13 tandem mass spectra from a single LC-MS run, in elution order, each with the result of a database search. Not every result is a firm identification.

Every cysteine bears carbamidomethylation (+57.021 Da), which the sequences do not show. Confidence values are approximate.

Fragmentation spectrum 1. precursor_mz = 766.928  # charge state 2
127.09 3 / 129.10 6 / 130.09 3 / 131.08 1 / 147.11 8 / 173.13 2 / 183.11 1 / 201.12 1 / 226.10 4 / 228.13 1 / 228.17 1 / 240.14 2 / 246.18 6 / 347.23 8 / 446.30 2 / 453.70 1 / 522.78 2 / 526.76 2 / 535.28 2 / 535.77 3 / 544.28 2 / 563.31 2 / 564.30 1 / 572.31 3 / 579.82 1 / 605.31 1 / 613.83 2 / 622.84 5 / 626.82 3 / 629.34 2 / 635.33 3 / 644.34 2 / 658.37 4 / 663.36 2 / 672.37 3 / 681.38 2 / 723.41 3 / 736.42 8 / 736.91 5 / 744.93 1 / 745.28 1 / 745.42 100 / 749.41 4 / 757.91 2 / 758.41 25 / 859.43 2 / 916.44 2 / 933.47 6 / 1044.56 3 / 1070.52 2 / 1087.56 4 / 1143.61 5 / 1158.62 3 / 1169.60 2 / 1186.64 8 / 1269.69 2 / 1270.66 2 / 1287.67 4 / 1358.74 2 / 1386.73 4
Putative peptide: GTVQSRETGK[+43.0058]VTVK (highly likely)
Assignments: {"y1-H2O": 129.10, "y1-NH3": 130.09, "a2": 131.08, "y1": 147.11, "b3-H2O": 240.14, "y2": 246.18, "y3": 347.23, "y4": 446.30, "b10-H2O^2+": 535.28, "b10-NH3^2+": 535.77, "b10^2+": 544.28, "b6": 629.34, "b12-H2O^2+": 635.33, "b12^2+": 644.34, "precursor-H2O^2+": 757.91, "precursor-NH3^2+": 758.41, "b8": 859.43, "b9": 916.44, "b10-NH3": 1070.52, "b10": 1087.56, "b11-NH3": 1169.60, "b12-NH3": 1270.66, "b12": 1287.67, "a13": 1358.74, "b13": 1386.73}

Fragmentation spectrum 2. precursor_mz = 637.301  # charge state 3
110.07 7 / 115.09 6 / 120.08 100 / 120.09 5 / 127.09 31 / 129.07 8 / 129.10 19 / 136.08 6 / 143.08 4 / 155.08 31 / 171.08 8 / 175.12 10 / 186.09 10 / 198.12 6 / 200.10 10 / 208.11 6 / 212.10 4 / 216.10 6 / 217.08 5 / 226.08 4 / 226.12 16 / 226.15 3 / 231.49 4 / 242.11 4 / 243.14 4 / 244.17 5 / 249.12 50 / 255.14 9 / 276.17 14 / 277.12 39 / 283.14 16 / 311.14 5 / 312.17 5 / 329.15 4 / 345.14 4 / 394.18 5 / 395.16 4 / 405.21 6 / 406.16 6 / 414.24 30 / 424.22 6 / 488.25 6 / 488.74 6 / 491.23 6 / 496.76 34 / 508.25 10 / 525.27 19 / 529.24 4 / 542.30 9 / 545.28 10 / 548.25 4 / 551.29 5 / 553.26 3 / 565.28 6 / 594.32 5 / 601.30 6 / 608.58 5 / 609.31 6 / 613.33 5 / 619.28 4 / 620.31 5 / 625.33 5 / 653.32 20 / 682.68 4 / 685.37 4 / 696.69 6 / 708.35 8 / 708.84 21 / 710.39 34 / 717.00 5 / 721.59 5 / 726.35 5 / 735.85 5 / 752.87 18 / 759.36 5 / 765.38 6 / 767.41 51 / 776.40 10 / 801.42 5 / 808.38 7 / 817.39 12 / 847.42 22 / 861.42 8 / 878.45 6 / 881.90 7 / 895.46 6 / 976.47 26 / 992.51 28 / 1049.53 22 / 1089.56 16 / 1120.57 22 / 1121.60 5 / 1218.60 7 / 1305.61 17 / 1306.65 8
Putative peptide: FEEAQSELEAS[+27.9949]QKETR (highly likely)
Assignments: {"imm(F)": 120.08, "y1": 175.12, "a2": 249.12, "y2": 276.17, "b2": 277.12, "int(EAQ-H2O)": 311.14, "int(EAQ)": 329.15, "int(QSE)": 345.14, "y3": 405.21, "b3": 406.16, "y7^2+": 424.22, "y8^2+": 488.74, "y9^2+": 545.28, "y11^2+": 653.32, "y12-H2O^2+": 708.35, "y12-NH3^2+": 708.84, "y13^2+": 752.87, "y6-NH3": 759.36, "y6": 776.40, "y14-H2O^2+": 808.38, "y14^2+": 817.39, "y7": 847.42, "y15^2+": 881.90, "y8": 976.47, "y9": 1089.56, "y10": 1218.60, "y11": 1305.61}

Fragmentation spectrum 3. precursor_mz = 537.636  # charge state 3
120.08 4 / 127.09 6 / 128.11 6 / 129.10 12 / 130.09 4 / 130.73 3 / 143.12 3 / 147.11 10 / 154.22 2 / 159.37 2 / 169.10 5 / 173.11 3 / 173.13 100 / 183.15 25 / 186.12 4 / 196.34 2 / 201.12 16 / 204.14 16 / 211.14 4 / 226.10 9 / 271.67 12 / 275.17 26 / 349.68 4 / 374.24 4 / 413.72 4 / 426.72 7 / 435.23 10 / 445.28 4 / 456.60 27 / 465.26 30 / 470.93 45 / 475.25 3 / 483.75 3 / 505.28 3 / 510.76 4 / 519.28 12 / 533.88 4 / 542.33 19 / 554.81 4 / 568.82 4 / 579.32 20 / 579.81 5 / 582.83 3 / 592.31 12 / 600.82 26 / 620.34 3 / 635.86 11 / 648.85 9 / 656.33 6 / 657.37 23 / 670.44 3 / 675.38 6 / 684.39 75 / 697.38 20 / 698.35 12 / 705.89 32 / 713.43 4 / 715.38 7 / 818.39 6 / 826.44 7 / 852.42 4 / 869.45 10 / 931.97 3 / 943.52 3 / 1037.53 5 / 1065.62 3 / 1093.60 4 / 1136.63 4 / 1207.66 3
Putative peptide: none found

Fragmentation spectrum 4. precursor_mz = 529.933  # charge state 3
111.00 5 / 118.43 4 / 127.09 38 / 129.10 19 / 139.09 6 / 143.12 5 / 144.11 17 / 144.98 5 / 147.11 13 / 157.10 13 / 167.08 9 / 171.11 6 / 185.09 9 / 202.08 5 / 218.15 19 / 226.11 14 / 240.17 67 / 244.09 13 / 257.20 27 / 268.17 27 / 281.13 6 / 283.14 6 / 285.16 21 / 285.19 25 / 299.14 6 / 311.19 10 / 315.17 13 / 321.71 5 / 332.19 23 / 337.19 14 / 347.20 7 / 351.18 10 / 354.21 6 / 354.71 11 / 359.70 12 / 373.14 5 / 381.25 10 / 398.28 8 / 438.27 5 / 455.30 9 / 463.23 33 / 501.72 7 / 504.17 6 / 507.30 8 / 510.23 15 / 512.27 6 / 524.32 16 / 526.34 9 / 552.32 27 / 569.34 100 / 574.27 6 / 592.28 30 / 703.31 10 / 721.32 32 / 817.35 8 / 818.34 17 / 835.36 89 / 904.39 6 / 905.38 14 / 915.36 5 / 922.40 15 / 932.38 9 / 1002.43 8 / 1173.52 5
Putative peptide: [+43.0058]-KILGNPSNEEMNAK (more likely than not) / K[+43.0058]ILGNPSNEEMNAK (less likely)
The fragments leave the site open.
Assignments for the leading candidate: {"y1-H2O": 129.10, "int(LG-CO)": 143.12, "a1": 144.11, "y1": 147.11, "int(PS-CO)": 157.10, "int(PS-H2O)": 167.08, "int(LG)": 171.11, "int(PS)": 185.09, "int(SN)": 202.08, "y2": 218.15, "int(NE)": 244.09, "a2": 257.20, "b2-NH3": 268.17, "int(LGN)": 285.16, "b2": 285.19, "y3-NH3": 315.17, "y3": 332.19, "int(NEE)": 373.14, "b3-NH3": 381.25, "b3": 398.28, "b4-NH3": 438.27, "b4": 455.30, "y4": 463.23, "y9-NH3^2+": 501.72, "int(NEEM)": 504.17, "y9^2+": 510.23, "b5-NH3": 552.32, "b5": 569.34, "y5-H2O": 574.27, "y5": 592.28, "y6-H2O": 703.31, "y6": 721.32, "y7-H2O": 817.35, "y7-NH3": 818.34, "y7": 835.36, "y8-H2O": 904.39, "y8-NH3": 905.38, "y8": 922.40}

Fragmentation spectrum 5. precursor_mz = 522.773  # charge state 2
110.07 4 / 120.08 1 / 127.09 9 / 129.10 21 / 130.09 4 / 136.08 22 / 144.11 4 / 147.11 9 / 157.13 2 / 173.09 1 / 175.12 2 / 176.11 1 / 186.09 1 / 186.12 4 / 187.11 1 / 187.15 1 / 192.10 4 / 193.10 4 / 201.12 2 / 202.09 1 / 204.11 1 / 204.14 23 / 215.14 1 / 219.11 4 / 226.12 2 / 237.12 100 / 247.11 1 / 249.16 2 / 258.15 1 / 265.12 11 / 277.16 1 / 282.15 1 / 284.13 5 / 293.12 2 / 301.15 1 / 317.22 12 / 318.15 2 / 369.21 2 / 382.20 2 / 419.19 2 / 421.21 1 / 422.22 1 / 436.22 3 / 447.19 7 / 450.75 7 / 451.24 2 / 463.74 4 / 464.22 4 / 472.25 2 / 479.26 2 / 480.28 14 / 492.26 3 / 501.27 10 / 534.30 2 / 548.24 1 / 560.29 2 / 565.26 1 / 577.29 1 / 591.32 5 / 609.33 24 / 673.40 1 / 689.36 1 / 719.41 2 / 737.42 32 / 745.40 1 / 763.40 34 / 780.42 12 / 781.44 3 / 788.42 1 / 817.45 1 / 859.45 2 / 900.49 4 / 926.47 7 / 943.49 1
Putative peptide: TYK[+43.0058]EYLGK (more likely than not) / [+43.0058]-TYKEYLGK (less likely)
The fragments leave the site open.
Assignments for the leading candidate: {"y1-H2O": 129.10, "y1-NH3": 130.09, "imm(Y)": 136.08, "y1": 147.11, "y2-H2O": 186.12, "y2-NH3": 187.11, "y2": 204.14, "a2": 237.12, "b2-H2O": 247.11, "int(YL-CO)": 249.16, "b2": 265.12, "int(YL)": 277.16, "int(EY)": 293.12, "int(K[+43.0058]E)": 301.15, "y3": 317.22, "y6-NH3^2+": 382.20, "b3-NH3": 419.19, "b6^2+": 421.21, "b3": 436.22, "y7-NH3^2+": 463.74, "y7^2+": 472.25, "y4": 480.28, "b4-NH3": 548.24, "b4": 565.26, "y5-H2O": 591.32, "y5": 609.33, "y6-NH3": 763.40, "y6": 780.42, "y7-NH3": 926.47, "y7": 943.49}

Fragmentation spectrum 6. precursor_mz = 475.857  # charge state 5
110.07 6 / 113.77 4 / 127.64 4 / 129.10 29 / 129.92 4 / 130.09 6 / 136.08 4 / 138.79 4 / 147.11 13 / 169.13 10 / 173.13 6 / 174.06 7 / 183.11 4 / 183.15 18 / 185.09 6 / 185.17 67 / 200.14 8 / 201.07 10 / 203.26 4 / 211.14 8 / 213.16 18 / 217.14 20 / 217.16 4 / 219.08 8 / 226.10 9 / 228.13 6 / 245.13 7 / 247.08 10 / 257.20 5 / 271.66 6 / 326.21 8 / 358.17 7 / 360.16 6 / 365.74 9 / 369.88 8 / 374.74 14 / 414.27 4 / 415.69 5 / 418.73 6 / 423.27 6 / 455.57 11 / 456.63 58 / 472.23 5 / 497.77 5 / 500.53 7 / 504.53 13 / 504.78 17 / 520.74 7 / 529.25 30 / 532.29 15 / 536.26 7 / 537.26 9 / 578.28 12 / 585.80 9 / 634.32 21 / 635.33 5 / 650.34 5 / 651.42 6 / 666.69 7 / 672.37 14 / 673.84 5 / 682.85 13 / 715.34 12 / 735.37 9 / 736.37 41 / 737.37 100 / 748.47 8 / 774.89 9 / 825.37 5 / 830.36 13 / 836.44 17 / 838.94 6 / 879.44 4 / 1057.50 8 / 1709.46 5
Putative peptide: IMDPIKKPSPPINLDHSDQTK via the M+1 peak (almost certain)
Assignments: {"imm(H)": 110.07, "y1-H2O": 129.10, "y1-NH3": 130.09, "y1": 147.11, "a2": 217.14, "b2": 245.13, "y6^2+": 358.17, "b3": 360.16, "b10^3+": 369.88, "y7^2+": 415.69, "y12^3+": 455.57, "y8^2+": 472.23, "y9-NH3^2+": 520.74, "y9^2+": 529.25, "y5": 578.28, "y10^2+": 585.80, "y11^2+": 634.32, "y18^3+": 672.37, "y12-H2O^2+": 673.84, "y12^2+": 682.85, "y6": 715.34, "y14^2+": 774.89, "y7": 830.36, "y15^2+": 838.94, "y9": 1057.50}

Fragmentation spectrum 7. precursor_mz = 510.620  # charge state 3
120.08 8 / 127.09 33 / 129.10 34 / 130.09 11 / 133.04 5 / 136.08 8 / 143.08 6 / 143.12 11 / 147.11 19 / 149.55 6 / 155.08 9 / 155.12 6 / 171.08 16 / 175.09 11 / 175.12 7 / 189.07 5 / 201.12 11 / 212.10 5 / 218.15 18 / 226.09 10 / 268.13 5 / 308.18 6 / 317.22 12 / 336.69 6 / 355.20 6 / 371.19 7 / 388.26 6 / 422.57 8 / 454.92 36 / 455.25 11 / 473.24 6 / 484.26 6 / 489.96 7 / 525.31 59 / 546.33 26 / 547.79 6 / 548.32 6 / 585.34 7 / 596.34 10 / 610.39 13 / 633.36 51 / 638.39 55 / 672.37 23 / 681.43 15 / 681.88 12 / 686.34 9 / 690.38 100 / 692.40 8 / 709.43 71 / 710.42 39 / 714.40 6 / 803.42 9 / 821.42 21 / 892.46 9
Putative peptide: [+26.0157]-KAEIGIAMGSGTAVAK (highly likely)
Assignments: {"y1-H2O": 129.10, "y1-NH3": 130.09, "y1": 147.11, "b1": 155.12, "int(MG)": 189.07, "y2-NH3": 201.12, "y2": 218.15, "y7-H2O^2+": 308.18, "y3": 317.22, "y8-H2O^2+": 336.69, "b3": 355.20, "int(AEIG)": 371.19, "y4": 388.26, "b5": 525.31, "y6": 546.33, "y7": 633.36, "b6": 638.39, "y8-H2O": 672.37, "a7": 681.43, "y8": 690.38, "b7-NH3": 692.40, "b7": 709.43, "y9-H2O": 803.42, "y9": 821.42, "y10": 892.46}

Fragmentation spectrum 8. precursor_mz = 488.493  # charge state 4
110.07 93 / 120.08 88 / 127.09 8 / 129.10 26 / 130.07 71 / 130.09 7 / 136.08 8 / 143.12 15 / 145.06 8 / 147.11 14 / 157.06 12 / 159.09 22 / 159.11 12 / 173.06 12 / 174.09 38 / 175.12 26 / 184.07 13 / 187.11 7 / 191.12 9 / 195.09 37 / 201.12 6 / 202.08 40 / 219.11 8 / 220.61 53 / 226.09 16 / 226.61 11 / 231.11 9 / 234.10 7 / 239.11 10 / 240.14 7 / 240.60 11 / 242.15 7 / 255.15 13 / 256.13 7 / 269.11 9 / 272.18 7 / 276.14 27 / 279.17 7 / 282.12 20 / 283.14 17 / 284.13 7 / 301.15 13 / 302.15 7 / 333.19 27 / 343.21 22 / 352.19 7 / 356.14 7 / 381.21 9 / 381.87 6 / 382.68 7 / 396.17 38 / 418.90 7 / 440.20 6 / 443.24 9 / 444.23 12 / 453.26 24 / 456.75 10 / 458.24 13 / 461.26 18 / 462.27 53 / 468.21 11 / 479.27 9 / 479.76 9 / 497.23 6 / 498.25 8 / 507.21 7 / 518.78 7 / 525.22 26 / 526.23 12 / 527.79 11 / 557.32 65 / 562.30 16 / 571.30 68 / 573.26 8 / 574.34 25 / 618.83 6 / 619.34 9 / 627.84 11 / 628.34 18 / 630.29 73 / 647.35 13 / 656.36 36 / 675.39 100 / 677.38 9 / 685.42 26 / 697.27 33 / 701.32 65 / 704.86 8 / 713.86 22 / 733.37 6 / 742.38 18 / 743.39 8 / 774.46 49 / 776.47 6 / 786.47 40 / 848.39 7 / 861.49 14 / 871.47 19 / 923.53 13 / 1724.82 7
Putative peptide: HGSWGN[+0.9840]GLSMHTKPWVR (almost certain)
Assignments: {"imm(H)": 110.07, "imm(W)": 159.09, "y1": 175.12, "b2": 195.09, "y4^2+": 279.17, "b3": 282.12, "y8^3+": 352.19, "int(SMH)": 356.14, "y9^3+": 381.21, "y10^3+": 418.90, "y3-NH3": 443.24, "y7-H2O^2+": 453.26, "y7^2+": 462.27, "b4": 468.21, "a5": 497.23, "int(MHTK)": 498.25, "b5-H2O": 507.21, "y8-H2O^2+": 518.78, "b5": 525.22, "y8^2+": 527.79, "y4": 557.32, "y9-H2O^2+": 562.30, "y9^2+": 571.30, "y10-H2O^2+": 618.83, "y10^2+": 627.84, "y11-H2O^2+": 647.35, "y11^2+": 656.36, "y5": 685.42, "b7": 697.27, "y12-H2O^2+": 704.86, "y12^2+": 713.86, "y13-H2O^2+": 733.37, "y13^2+": 742.38, "y6": 786.47, "y7": 923.53}

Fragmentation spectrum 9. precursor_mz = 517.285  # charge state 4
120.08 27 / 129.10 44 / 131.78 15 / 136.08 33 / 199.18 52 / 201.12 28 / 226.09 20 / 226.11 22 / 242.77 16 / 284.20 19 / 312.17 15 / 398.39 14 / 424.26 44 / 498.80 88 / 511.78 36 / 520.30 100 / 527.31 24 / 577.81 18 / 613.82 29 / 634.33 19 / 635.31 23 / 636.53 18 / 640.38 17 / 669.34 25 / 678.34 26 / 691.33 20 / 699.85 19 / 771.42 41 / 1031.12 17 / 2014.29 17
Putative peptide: LIGALSIEDDPK[+43.0058]MLHSRK (less likely)
Assignments: {"y1-H2O": 129.10, "a2": 199.18, "int(LS)": 201.12, "b3": 284.20, "y8-NH3^2+": 511.78, "y8^2+": 520.30, "y4": 527.31, "y9^2+": 577.81, "y10^2+": 635.31, "y5": 640.38, "y11-NH3^2+": 691.33, "y11^2+": 699.85, "y6": 771.42}

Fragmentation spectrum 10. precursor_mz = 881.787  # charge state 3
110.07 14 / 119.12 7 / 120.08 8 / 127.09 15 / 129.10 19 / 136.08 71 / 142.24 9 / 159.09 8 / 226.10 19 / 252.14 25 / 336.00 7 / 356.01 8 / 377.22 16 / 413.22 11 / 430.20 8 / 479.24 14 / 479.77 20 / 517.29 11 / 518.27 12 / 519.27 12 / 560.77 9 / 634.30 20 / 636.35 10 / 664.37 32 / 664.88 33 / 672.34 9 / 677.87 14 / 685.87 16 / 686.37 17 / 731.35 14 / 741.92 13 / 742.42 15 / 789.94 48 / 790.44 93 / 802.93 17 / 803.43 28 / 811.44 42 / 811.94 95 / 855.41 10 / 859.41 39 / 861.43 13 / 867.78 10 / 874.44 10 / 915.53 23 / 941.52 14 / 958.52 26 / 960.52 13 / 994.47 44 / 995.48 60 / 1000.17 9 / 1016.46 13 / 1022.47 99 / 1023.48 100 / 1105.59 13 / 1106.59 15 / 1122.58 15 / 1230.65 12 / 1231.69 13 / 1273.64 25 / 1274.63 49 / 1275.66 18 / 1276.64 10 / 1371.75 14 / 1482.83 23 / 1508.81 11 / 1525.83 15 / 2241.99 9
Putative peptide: GAYARDPQYPPGPPAFPK[+43.0058]VVDTTR (less likely)
Assignments: {"imm(F)": 120.08, "imm(Y)": 136.08, "int(PPG)": 252.14, "y3": 377.22, "int(PPAF)": 413.22, "b8^2+": 430.20, "y8^2+": 479.77, "b5": 519.27, "b6": 634.30, "y12^2+": 685.87, "y12^2+ 13C": 686.37, "b7": 731.35, "y15-NH3^2+": 802.93, "y15-NH3^2+ 13C": 803.43, "y15^2+": 811.44, "b8": 859.41, "y8-NH3": 941.52, "y8": 958.52, "a9": 994.47, "b9": 1022.47, "b9 13C": 1023.48, "y9": 1105.59, "y9 13C": 1106.59}

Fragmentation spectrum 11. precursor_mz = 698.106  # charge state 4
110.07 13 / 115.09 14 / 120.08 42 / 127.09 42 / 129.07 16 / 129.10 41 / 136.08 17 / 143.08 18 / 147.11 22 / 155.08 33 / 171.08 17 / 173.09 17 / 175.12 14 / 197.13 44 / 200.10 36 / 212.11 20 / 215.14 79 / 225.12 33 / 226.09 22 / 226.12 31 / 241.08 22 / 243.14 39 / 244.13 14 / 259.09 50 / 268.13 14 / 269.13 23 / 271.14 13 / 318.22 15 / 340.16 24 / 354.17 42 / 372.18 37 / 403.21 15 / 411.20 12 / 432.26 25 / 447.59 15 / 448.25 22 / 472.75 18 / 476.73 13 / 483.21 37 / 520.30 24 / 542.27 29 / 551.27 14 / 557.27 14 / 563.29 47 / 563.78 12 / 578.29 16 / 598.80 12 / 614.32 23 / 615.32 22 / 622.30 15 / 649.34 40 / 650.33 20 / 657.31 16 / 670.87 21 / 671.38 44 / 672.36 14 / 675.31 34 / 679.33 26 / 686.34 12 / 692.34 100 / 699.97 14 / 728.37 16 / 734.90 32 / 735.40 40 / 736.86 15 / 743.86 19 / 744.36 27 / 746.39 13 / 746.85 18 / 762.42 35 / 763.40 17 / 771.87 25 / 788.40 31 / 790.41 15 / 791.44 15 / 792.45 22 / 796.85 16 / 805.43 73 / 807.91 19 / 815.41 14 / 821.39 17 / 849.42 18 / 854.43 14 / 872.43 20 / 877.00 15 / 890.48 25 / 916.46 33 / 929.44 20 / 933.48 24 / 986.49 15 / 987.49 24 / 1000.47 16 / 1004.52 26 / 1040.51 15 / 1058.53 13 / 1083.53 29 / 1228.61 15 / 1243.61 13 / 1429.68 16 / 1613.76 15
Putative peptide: ELEEISERLEEAGGATAAQIEMNK[+43.0058]K (about even) / ELEELSERLEEAGGATAAQLEMNK[+43.0058]K (about even)
Leucine and isoleucine cannot be told apart here.
Assignments for the leading candidate: {"y1-H2O": 129.10, "y1": 147.11, "a2": 215.14, "b2-H2O": 225.12, "b2": 243.14, "int(AAQ)": 271.14, "y2": 318.22, "b3-H2O": 354.17, "b3": 372.18, "y6^2+": 403.21, "y3": 432.26, "b4-H2O": 483.21, "y4": 563.29, "y11-H2O^2+": 615.32, "y5-NH3": 675.31, "b11^2+": 679.33, "y5": 692.34, "b14^2+": 771.87, "y6-NH3": 788.40, "y6": 805.43, "y7-NH3": 916.46, "y7": 933.48, "b8": 986.49, "y8-NH3": 987.49, "y8": 1004.52, "b20-H2O^2+": 1040.51, "y9-NH3": 1058.53, "b10": 1228.61, "b15": 1613.76}

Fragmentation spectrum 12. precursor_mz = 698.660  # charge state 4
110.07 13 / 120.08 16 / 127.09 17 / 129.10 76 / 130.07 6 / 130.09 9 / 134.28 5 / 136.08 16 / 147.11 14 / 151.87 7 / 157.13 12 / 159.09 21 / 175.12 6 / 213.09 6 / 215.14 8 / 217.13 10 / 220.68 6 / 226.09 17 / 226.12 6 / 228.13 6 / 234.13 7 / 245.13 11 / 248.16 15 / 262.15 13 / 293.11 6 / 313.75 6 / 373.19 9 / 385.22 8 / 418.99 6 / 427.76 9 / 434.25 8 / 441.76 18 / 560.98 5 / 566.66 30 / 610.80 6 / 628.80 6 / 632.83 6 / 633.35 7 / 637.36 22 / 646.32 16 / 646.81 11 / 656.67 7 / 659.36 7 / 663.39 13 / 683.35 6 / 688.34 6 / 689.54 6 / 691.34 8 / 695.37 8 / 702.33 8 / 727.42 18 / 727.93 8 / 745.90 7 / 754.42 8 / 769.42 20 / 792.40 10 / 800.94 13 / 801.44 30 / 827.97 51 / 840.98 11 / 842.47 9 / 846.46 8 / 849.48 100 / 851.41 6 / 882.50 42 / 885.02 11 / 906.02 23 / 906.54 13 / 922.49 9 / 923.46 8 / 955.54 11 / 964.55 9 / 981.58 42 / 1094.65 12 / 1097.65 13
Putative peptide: KVGEQINLVIPFQGK[+43.0058]PRPIVTWTK (about even)
Assignments: {"imm(F)": 120.08, "y1-H2O": 129.10, "y1-NH3": 130.09, "y1": 147.11, "imm(W)": 159.09, "int(PF-CO)": 217.13, "int(IN)": 228.13, "int(PF)": 245.13, "y2": 248.16, "int(PFQ)": 373.19, "b7^2+": 385.22, "y3": 434.25, "b8^2+": 441.76, "y14^3+": 566.66, "y11^2+": 663.39, "y12^2+": 727.42, "b7": 769.42, "y14-NH3^2+": 840.98, "y14^2+": 849.48, "b8": 882.50, "y15^2+": 906.02, "b9-NH3": 964.55, "b9": 981.58, "b10": 1094.65, "y9": 1097.65}

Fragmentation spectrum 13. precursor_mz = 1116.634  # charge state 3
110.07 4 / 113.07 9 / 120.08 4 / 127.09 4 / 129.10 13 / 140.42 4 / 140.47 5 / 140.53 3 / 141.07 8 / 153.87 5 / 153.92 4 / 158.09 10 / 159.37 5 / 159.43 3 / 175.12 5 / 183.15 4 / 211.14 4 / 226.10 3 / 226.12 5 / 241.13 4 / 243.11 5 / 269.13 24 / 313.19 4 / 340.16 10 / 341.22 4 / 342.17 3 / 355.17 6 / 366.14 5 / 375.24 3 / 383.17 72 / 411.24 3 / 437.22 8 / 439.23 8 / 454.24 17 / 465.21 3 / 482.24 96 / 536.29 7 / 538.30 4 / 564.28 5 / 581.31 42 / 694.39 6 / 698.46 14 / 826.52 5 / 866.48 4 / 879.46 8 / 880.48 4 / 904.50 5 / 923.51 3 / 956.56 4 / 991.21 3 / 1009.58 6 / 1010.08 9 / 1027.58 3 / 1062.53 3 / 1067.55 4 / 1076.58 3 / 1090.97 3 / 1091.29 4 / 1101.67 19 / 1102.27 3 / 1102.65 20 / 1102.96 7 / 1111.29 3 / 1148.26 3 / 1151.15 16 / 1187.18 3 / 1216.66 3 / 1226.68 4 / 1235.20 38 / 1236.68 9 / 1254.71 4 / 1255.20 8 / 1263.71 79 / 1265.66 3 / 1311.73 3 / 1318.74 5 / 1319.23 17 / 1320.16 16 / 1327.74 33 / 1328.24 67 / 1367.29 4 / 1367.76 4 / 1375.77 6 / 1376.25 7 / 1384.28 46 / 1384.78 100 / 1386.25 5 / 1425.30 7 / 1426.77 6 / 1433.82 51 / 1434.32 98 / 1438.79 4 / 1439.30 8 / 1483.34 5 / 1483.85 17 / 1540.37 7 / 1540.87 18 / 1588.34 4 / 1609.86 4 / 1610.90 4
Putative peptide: [+43.0058]-PQNVVLQGPAPWGFRLTGGIDFKQPLIISR (highly likely)
Assignments: {"a1": 113.07, "imm(F)": 120.08, "b1": 141.07, "y1-NH3": 158.09, "y1": 175.12, "int(PL-CO)": 183.15, "int(PL)": 211.14, "int(QP)": 226.12, "a2": 241.13, "int(QN)": 243.11, "b2": 269.13, "int(NVV)": 313.19, "y6-NH3^2+": 341.22, "a3": 355.17, "b3-NH3": 366.14, "y3": 375.24, "b3": 383.17, "a4": 454.24, "b4-NH3": 465.21, "b4": 482.24, "b5-NH3": 564.28, "b5": 581.31, "b6": 694.39, "y6": 698.46, "y7": 826.52, "b8": 879.46, "y18^2+": 1009.58, "y18^2+ 13C": 1010.08, "y9": 1101.67, "y20^2+": 1151.15, "y22-NH3^2+": 1226.68, "y22^2+": 1235.20, "y23-H2O^2+": 1254.71, "y23-NH3^2+": 1255.20, "y23^2+": 1263.71, "y24-H2O^2+": 1318.74, "y24-NH3^2+": 1319.23, "y24^2+": 1327.74, "y24^2+ 13C": 1328.24, "y25-NH3^2+": 1375.77, "y25^2+": 1384.28, "y25^2+ 13C": 1384.78, "y26-NH3^2+": 1425.30, "y26^2+": 1433.82, "y26^2+ 13C": 1434.32, "y27^2+": 1483.34, "y27^2+ 13C": 1483.85, "y28^2+": 1540.37, "y28^2+ 13C": 1540.87}

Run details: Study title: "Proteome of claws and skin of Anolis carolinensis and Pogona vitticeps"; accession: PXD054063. The study covers Anolis carolinensis and Pogona vitticeps. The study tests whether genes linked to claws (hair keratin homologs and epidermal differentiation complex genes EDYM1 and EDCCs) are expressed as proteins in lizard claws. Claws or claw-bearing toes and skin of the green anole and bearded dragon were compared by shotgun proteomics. Cleaved with trypsin. Instrument = Orbitrap Exploris 480; fragmentation = HCD.